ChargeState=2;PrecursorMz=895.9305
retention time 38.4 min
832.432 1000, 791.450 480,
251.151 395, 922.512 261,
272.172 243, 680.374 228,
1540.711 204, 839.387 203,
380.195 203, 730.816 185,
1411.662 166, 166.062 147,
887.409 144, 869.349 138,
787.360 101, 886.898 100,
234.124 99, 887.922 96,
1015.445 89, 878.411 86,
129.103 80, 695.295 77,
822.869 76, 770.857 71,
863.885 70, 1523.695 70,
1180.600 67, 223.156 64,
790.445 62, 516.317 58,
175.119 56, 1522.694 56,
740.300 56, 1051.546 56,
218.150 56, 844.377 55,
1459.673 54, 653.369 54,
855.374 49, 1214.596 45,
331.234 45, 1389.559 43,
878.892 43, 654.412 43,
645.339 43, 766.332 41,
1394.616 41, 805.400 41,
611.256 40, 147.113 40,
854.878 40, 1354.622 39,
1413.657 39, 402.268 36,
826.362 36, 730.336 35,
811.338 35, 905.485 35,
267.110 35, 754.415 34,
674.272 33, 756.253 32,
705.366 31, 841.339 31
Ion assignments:
ion	m/z
y1-H2O	129.103
y1	147.113
y2	218.150
a2	223.156
b2	251.151
HE internal	267.110
y3	331.234
b3	380.195
y4	402.268
y5	516.317
b5	611.256
y6	653.369
b12^2	695.295
b13^2	730.816
b6	740.300
y7	754.415
y14^2	770.857
b14^2	787.360
b15^2	822.869
y15^2	839.387
b7	869.349
p-NH3^2	887.409
y9-NH3	905.485
y9	922.512
y10	1051.546
y11	1180.600
y12	1354.622
b12	1389.559
y13-NH3	1394.616
y13	1411.662
y14-H2O	1522.694
y14-NH3	1523.695
y14	1540.711
Sequences that fit:
1) IHEGC[+71.0371]EEPATHNALAK: fairly high, 90%
Mods: propionamide on C5; Molecular formula: C75H119N23O26S; Monoisotopic mass: 1789.8417 Da; Error: +2.6 ppm; Bonds covered: 14 of 15; Protein's organism: Homo sapiens; Residues whose order the peaks leave open: P8-A9

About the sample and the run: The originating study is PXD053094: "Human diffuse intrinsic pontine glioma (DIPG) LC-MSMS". Organism: Homo sapiens. Sample conditions: material: anti-Flag immunoprecipitate from whole-cell lysate; extract: Flag affinity pull-down, SDS-PAGE gel bands. Protease for the digest: trypsin. Measured on Q Exactive HF (HCD).